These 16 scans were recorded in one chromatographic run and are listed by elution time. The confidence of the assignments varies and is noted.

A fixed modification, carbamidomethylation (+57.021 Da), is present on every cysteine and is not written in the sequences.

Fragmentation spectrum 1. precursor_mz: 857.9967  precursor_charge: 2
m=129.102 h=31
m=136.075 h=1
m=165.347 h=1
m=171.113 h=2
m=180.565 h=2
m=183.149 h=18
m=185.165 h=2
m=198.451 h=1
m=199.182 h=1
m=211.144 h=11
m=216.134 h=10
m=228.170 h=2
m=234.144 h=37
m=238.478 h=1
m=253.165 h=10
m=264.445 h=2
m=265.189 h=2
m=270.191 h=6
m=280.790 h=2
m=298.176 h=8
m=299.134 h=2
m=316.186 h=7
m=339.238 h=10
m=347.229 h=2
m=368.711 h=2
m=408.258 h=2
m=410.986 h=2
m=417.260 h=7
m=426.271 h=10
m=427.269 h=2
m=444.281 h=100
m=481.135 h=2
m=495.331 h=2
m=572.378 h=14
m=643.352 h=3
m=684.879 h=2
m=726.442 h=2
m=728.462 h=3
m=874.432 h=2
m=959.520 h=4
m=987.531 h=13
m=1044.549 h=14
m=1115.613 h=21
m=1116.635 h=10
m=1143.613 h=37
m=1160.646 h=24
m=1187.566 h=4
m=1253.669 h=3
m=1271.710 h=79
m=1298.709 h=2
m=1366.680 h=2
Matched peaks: y2 +SK 234.144, y3 +I 347.229, y4 +P 444.281, y5 +K 572.378, y7 +GV 728.462, y13 1298.709, b2 +IR 270.191, b3 +F 417.260, b5 +PE 643.352, b8 +SSG 874.432, b9 +I 987.531, b10 +G 1044.549, b11 +V 1143.613, b12 +K 1271.710, b13²⁺ +P 684.879, y1-H2O 129.102, y2-H2O 216.134, y4-H2O 426.271, b2-NH3 253.165, a11 1115.613, internal GI 171.113, internal PI-CO 183.149, internal PI 211.144, internal VK 228.170, internal PIS 298.176, internal KPI 339.238
Candidate peptides:
#1 IRFPESSGIGVKPISK (99%)

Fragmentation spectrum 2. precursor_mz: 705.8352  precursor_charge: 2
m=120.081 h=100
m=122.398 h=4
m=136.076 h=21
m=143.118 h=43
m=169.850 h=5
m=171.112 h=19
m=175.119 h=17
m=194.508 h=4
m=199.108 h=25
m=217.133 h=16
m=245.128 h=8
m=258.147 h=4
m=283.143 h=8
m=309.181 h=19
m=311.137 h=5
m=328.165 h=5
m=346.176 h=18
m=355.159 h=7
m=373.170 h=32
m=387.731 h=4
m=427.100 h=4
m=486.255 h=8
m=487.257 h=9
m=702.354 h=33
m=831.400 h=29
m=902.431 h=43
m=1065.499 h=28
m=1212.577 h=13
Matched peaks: y1 +R 175.119, y8 702.354, y9 +E 831.400, y10 +A 902.431, y11 +Y 1065.499, y12 +F 1212.577, b2 +TP 199.108, b3 +F 346.176, b3-H2O 328.165, a2 171.112, internal PF-CO 217.133, internal PF 245.128, internal FY-CO 283.143, internal FY 311.137, imm(F) 120.081, imm(Y) 136.076
Candidate peptides:
#1 TPFYAEGGGAIGDR (90%)

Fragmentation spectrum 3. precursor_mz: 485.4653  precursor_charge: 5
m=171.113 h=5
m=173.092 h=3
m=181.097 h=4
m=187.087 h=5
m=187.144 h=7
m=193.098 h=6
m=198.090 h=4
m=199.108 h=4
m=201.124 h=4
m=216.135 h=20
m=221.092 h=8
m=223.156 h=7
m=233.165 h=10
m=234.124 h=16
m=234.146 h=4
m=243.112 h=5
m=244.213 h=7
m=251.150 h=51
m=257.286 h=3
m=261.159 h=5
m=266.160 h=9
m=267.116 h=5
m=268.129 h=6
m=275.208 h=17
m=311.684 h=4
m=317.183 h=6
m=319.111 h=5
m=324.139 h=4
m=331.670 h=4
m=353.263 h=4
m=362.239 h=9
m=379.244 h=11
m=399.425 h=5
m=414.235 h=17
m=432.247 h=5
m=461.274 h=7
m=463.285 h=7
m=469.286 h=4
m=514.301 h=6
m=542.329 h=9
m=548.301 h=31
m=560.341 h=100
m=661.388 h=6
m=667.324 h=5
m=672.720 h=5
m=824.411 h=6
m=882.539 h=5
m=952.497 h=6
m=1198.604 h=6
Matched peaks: y2 +KK 275.208, y3 +S 362.239, y4 +T 463.285, y5 +P 560.341, y6 +T 661.388, b2 +IH 251.150, b3 +K 379.244, y5-H2O 542.329, a2 223.156, internal TP-CO 171.113, internal TP-H2O 181.097, internal GY-CO 193.098, internal TP 199.108, internal SK 216.135, internal GY 221.092, internal FI-CO 233.165, internal FI 261.159, internal HK 266.160, internal TSK 317.183, internal PTSK 414.235
Candidate peptides:
#1 IHKPGYGVHNVFINWTPTSKK (90%)

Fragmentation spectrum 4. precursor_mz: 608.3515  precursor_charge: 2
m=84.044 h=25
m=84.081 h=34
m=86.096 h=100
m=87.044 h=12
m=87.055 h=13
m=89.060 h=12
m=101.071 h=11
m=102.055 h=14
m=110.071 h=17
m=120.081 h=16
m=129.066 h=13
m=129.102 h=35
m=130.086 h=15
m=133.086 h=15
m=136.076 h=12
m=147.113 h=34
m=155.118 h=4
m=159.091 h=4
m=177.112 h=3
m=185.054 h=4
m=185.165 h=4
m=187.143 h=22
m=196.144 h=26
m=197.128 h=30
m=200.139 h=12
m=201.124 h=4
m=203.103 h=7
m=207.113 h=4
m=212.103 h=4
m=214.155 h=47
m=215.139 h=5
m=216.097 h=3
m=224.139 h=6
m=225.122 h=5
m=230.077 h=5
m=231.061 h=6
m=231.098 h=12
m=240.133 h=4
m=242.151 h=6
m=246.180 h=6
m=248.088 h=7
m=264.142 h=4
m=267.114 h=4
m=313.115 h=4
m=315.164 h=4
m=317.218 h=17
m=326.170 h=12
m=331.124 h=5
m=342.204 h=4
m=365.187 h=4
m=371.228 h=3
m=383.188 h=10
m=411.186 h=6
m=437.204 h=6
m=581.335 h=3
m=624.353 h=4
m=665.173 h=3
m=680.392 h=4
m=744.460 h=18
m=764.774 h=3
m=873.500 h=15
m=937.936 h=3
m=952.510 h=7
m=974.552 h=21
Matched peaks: y1 +K 147.113, y2 +V 246.180, y3 +A 317.218, y7 744.460, y8 +E 873.500, y9 +T 974.552, b2 +QI 242.151, y1-H2O 129.102, y1-NH3 130.086, b2-H2O 224.139, b2-NH3 225.122, b3-NH3 326.170, b9-H2O 952.510, a1 101.071, a2 214.155, internal IT-CO 187.143, internal IT-H2O 197.128, internal SL 201.124, internal TE-CO 203.103, internal IT 215.139, internal TE 231.098, internal SLN 315.164, imm(E-H2O) 84.044, imm(K-NH3) 84.081, imm(L/I) 86.096, imm(N) 87.055, imm(E) 102.055
Candidate peptides:
#1 QITESLNIAVK (99%)

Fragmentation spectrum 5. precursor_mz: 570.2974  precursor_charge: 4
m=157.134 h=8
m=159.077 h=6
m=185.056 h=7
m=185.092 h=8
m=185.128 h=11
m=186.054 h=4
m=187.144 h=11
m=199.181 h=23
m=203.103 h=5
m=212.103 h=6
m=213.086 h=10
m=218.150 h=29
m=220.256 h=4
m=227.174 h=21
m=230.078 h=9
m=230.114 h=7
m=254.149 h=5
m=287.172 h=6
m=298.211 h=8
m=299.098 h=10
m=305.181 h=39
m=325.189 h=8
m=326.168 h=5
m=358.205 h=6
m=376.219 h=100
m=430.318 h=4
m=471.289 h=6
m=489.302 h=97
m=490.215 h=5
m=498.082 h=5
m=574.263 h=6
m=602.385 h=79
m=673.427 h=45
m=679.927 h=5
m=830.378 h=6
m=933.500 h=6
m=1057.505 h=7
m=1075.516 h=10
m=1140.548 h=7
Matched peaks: y2 +AK 218.150, y3 +S 305.181, y4 +A 376.219, y5 +I 489.302, y6 +L 602.385, y7 +A 673.427, b9 1075.516, y3-H2O 287.172, y4-H2O 358.205, y5-H2O 471.289, b2-H2O 213.086, b3-H2O 326.168, b7-H2O 830.378, b9-H2O 1057.505, a2 203.103, internal AL-CO 157.134, internal SA 159.077, internal AL 185.128, internal LI-CO 199.181, internal ASA-H2O 212.103, internal LI 227.174, internal ND 230.078, internal ASA 230.114, internal ALI 298.211, internal THHN 490.215
Candidate peptides:
#1 ETLETHHNITINDSALIASAK (90%)

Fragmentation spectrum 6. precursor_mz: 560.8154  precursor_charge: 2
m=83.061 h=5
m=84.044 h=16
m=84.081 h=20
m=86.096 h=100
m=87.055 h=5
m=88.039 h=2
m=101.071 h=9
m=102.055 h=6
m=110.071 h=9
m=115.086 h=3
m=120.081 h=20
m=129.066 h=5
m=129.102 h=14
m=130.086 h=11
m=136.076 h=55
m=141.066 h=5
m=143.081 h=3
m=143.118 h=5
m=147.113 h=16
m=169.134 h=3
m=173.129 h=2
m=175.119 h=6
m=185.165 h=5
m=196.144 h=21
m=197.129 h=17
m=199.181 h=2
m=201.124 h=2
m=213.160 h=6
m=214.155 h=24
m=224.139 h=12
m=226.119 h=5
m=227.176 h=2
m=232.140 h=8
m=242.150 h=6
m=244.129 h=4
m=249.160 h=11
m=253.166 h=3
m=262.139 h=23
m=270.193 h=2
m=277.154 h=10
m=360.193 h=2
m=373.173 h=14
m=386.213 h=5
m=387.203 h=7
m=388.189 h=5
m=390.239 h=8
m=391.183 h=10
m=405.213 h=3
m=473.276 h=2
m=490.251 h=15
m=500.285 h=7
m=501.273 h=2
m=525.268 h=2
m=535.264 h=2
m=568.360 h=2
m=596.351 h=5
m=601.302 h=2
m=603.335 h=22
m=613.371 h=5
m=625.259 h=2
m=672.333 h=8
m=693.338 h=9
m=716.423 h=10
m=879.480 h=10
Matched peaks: y1 +K 147.113, y2 +D 262.139, y3 +E 391.183, y4 +V 490.251, y5 +L 603.335, y6 +I 716.423, y7 +Y 879.480, b2 +QL 242.150, b3 +Y 405.213, y1-H2O 129.102, y1-NH3 130.086, y2-H2O 244.129, y3-H2O 373.173, b2-H2O 224.139, b3-H2O 387.203, b3-NH3 388.189, b4-H2O 500.285, b4-NH3 501.273, b5-H2O 613.371, a1 101.071, a2 214.155, internal LV-CO 185.165, internal IL-CO 199.181, internal LV 213.160, internal IL 227.176, internal LY-CO 249.160, internal LY 277.154, internal LYI 390.239, imm(E-H2O) 84.044, imm(K-NH3) 84.081, imm(L/I) 86.096, imm(D) 88.039, imm(E) 102.055, imm(Y) 136.076
Candidate peptides:
#1 QLYILVEDK (99%)

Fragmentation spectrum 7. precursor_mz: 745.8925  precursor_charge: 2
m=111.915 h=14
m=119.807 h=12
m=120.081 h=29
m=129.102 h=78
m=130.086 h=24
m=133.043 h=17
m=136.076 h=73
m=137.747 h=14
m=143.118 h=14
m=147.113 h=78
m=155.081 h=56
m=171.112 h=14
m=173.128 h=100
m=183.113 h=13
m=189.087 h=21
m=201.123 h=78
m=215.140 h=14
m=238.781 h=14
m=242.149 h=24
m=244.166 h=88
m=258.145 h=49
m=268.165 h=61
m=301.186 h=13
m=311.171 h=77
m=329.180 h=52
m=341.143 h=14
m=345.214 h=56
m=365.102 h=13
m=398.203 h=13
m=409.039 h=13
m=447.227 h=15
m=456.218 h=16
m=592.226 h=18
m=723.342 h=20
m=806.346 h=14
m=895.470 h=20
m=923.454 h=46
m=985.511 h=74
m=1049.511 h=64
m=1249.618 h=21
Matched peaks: y1 +K 147.113, y2 +P 244.166, y3 +T 345.214, y9 1049.511, y11 +SI 1249.618, b3 +AGI 242.149, b4 +S 329.180, y1-H2O 129.102, y1-NH3 130.086, b4-H2O 311.171, a4 301.186, internal GIS 258.145
Candidate peptides:
#1 AGISISM(ox)EDIITPK (90%)

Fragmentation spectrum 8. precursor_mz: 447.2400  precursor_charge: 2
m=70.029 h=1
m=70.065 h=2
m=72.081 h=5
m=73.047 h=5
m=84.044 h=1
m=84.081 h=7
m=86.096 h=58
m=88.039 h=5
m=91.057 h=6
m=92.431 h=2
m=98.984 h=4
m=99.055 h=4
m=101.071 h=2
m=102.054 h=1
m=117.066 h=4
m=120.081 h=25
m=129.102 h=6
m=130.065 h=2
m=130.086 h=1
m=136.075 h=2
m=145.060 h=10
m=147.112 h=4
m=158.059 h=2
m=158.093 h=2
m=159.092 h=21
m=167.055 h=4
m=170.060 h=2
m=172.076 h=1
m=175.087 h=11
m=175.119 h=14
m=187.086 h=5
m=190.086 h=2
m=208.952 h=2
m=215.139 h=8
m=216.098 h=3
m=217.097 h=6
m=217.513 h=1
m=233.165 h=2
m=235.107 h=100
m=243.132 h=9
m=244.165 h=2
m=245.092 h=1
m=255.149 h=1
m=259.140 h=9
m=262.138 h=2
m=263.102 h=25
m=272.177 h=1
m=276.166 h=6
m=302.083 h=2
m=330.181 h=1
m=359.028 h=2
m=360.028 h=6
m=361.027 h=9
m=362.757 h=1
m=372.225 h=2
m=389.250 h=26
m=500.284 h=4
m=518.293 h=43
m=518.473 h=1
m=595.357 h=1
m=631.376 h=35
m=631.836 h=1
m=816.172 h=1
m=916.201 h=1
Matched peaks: y1 +R 175.119, y2 +T 276.166, y3 +I 389.250, y4 +E 518.293, y5 +L 631.376, b2 +DF 263.102, y1-NH3 158.093, y2-NH3 259.140, y3-NH3 372.225, y4-H2O 500.284, b2-H2O 245.092, a1 88.039, a2 235.107, internal IT 215.139, internal LE 243.132, imm(E-H2O) 84.044, imm(L/I) 86.096, imm(E) 102.054, imm(F) 120.081
Candidate peptides:
#1 DFLEITR (99%)

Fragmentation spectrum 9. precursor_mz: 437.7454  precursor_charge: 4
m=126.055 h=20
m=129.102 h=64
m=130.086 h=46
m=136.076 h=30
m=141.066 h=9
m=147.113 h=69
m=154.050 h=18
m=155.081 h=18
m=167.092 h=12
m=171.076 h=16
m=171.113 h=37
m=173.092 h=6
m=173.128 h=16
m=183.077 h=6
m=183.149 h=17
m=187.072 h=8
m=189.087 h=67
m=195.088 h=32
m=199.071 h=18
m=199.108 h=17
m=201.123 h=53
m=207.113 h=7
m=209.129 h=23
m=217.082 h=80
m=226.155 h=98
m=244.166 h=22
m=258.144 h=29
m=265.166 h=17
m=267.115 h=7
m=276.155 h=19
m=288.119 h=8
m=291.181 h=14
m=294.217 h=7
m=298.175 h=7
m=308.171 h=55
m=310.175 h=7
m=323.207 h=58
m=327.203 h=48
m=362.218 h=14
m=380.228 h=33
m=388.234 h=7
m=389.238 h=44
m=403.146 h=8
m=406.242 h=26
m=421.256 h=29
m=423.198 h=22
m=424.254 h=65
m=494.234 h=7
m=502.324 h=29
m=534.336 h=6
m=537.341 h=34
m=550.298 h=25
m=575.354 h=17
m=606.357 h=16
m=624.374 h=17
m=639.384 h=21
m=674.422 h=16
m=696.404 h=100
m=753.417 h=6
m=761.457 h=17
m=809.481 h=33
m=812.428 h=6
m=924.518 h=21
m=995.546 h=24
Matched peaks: y1 +K 147.113, y2 +E 276.155, y3 +L 389.238, y4 +I 502.324, y5 +H 639.384, y6 +G 696.404, y7 +I 809.481, y8 +D 924.518, y9 +A 995.546, b2 +KP 226.155, b3 +T 327.203, b4 +P 424.254, b5 +L 537.341, b6 +S 624.374, b7 +E 753.417, y1-H2O 129.102, y1-NH3 130.086, y2-H2O 258.144, b2-NH3 209.129, b3-NH3 310.175, b4-H2O 406.242, b6-H2O 606.357, internal GH-CO 167.092, internal IG 171.113, internal LS-CO 173.128, internal AD 187.072, internal SE-CO 189.087, internal GH 195.088, internal SE-H2O 199.071, internal PT 199.108, internal LS 201.123, internal SE 217.082, internal SEA 288.119, internal PLS 298.175, internal IGH 308.171, internal SEAD 403.146, internal IGHI 421.256, internal DIGH 423.198
Candidate peptides:
#1 KPTPLSEADIGHILEK (99%)

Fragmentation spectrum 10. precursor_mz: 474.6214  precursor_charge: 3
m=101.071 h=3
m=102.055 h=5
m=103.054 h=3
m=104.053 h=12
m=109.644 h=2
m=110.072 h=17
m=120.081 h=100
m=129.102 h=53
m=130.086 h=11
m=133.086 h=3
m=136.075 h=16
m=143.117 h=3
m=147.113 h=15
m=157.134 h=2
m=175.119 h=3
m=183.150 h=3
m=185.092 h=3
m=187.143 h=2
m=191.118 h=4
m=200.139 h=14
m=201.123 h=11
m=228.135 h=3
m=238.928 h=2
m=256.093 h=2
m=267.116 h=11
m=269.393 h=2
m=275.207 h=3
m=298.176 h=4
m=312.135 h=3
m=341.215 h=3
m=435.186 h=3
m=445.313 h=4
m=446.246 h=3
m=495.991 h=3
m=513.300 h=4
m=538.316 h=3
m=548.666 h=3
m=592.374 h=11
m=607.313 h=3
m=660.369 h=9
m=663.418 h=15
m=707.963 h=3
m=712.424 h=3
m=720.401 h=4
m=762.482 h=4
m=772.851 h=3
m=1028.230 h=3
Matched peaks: y1 +K 147.113, y2 +K 275.207, y4 +GL 445.313, y5 +F 592.374, y6 +A 663.418, y7 +V 762.482, b5 513.300, b6 +F 660.369, y1-H2O 129.102, y1-NH3 130.086, internal SP 185.092, internal SI 201.123, internal PSI 298.176, imm(F) 120.081
Candidate peptides:
#1 KSPSIFVAFGLKK (99%)

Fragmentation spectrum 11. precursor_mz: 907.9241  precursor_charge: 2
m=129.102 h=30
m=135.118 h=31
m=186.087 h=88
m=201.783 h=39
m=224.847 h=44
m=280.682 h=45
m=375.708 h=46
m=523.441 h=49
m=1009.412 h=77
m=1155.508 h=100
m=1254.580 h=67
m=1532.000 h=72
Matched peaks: y10 1155.508, y11 +V 1254.580, b2 +AN 186.087, y1-H2O 129.102
Candidate peptides:
#1 ANLDFVFGDSKSEEEK (60%)

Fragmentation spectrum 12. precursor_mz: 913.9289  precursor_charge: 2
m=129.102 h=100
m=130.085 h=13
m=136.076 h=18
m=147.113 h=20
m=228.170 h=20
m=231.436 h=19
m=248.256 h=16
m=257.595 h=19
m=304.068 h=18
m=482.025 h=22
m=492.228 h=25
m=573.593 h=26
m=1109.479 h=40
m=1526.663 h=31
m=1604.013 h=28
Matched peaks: y1 +K 147.113, y4 +SEE 492.228, y10 1109.479, b2 +KV 228.170, y1-H2O 129.102, y1-NH3 130.085
Candidate peptides:
#1 KVDDLFGSASWESEEK (90%)

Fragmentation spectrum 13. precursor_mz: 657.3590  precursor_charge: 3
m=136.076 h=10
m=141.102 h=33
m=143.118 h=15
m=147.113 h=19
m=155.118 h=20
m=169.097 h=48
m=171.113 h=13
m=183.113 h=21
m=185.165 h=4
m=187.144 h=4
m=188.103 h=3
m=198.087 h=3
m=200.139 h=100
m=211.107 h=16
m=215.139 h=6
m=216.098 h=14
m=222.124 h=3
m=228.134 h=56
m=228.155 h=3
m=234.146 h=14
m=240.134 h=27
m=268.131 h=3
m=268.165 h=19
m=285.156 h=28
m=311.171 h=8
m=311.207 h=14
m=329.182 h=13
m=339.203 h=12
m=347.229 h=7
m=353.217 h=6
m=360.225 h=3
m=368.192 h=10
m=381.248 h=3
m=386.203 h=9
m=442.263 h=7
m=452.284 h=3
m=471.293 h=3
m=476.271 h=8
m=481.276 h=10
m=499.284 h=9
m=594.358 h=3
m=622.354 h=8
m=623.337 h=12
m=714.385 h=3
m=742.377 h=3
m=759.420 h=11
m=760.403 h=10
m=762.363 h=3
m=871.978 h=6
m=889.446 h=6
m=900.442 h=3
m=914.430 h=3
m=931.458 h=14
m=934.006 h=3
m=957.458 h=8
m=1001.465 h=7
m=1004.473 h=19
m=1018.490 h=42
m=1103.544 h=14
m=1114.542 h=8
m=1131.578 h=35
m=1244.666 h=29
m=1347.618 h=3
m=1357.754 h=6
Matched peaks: y1 +K 147.113, y3 +NV 360.225, y6 +NRE 759.420, y8 +GD 931.458, y9 +S 1018.490, y10 +L 1131.578, y11 +L 1244.666, y12 +L 1357.754, y16²⁺ 871.978, b2 +NL 228.134, b3 +G 285.156, y6-NH3 742.377, y8-NH3 914.430, y9-NH3 1001.465, y10-NH3 1114.542, b2-NH3 211.107, b3-NH3 268.131, a2 200.139, internal LG-CO 143.118, internal LG 171.113, internal TL-CO 187.144, internal NT-CO 188.103, internal NT-H2O 198.087, internal TL 215.139, internal NT 216.098, internal INT-H2O 311.171, internal INT 329.182, internal GINT 386.203
Candidate peptides:
#1 NLGINTLLLSGDNRENVK (98%)
Looks chimeric with: APAVLGNNEVDEHFELSK (3+, m/z 656.99): b2 169.097, y2 234.146, b3 240.134, b4 339.203, y3 347.229, y4 476.271, y5 623.337, y6 760.403, y7 889.446, y8 1004.473, y9 1103.544

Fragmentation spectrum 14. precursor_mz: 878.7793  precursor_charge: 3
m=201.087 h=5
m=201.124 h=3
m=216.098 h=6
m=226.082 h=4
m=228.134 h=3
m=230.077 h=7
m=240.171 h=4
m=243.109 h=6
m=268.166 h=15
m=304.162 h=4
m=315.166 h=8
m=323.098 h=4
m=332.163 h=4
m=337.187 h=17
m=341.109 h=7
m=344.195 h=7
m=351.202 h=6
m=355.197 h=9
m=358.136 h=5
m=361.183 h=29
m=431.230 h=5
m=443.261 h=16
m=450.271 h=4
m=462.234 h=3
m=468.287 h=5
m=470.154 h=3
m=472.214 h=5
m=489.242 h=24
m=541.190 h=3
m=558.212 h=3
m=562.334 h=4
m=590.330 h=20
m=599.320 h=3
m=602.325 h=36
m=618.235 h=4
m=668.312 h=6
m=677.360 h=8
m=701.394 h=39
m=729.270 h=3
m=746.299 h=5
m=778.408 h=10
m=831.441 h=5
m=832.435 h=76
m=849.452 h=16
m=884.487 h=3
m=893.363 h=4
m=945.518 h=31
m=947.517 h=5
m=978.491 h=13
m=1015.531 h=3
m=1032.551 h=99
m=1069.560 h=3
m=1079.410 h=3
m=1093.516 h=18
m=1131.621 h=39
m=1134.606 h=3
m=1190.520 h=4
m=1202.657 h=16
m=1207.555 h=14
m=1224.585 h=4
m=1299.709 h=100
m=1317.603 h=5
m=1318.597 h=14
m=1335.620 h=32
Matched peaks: y2 +ER 304.162, y3 +G 361.183, y4 +Q 489.242, y5 +L 602.325, y6 +V 701.394, y6²⁺ 351.202, y7 +M 832.435, y8 +I 945.518, y9 +S 1032.551, y10 +V 1131.621, y11 +A 1202.657, y12 +P 1299.709, b3 +KSQ 344.195, b4 +V 443.261, b5 +F 590.330, b6 +S 677.360, b7 +T 778.408, b8 +A 849.452, b9 +E 978.491, b10 +D 1093.516, b11 +N 1207.555, b12 +Q 1335.620, b12²⁺ 668.312, y4-NH3 472.214, y9-NH3 1015.531, b8-H2O 831.441, b12-H2O 1317.603, b12-NH3 1318.597, a5 562.334, internal AE 201.087, internal SI 201.124, internal SQ 216.098, internal QV 228.134, internal DN 230.077, internal NQ 243.109, internal PAV 268.166, internal SQV 315.166, internal SIM 332.163, internal PAVS 355.197, internal DNQ 358.136, internal VSIM 431.230, internal SQVF 462.234, internal PAVSIM 599.320
Candidate peptides:
#1 KSQVFSTAEDNQPAVSIMVLQGER (99%)

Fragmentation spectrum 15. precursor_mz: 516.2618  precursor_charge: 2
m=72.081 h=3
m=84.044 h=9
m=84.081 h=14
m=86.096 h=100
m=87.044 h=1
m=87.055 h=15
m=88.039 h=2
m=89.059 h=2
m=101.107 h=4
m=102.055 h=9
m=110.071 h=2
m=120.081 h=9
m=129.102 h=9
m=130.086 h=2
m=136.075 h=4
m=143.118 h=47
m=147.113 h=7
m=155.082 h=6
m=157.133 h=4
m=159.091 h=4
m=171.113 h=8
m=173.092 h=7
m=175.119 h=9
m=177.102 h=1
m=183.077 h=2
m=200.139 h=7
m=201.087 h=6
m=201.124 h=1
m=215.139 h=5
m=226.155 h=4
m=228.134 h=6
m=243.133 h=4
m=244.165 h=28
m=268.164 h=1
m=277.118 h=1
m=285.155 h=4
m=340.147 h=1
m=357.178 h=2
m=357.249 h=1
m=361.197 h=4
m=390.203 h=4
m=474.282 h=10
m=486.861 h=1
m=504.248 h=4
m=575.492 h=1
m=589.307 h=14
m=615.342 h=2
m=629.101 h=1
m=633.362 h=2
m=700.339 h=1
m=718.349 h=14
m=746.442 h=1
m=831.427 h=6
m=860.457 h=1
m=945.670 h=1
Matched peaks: y1 +R 175.119, y2 +W 361.197, y3 +L 474.282, y4 +D 589.307, y5 +E 718.349, y6 +L 831.427, b2 +EA 201.087, y5-H2O 700.339, b2-H2O 183.077, a1 102.055, a2 173.092, internal LE-CO 215.139, internal LE 243.133, imm(E-H2O) 84.044, imm(L/I) 86.096, imm(D) 88.039, imm(W) 159.091
Candidate peptides:
#1 EALEDLWR (99%)

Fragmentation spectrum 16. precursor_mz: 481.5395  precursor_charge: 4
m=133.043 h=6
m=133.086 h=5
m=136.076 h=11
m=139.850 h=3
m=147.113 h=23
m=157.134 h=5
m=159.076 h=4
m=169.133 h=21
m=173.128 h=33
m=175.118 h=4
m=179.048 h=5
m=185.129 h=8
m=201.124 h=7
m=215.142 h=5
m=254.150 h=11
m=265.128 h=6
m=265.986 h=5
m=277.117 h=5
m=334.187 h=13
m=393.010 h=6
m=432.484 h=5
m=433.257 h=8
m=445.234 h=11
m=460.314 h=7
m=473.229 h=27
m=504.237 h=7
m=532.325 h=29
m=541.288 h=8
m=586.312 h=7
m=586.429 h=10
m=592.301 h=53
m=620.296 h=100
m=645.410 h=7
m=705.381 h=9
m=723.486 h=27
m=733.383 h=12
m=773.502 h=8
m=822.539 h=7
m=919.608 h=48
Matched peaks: y1 +K 147.113, y5 586.429, y6 +H 723.486, y8 +PV 919.608, b5 473.229, b6 +F 620.296, b7 +L 733.383, a5 445.234, a6 592.301, internal LA-CO 157.134, internal AS 159.076, internal SI-CO 173.128, internal LA 185.129, internal SI 201.124, internal PVH 334.187, internal PVHV 433.257, internal PVHVV 532.325, internal PVHVVL 645.410
Candidate peptides:
#1 GRMGAFLASIPVHVVLKK (90%)

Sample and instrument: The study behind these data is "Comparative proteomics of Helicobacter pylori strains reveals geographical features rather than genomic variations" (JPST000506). Experimental condition: organism: Helicobacter pylori. Proteolysis: trypsin.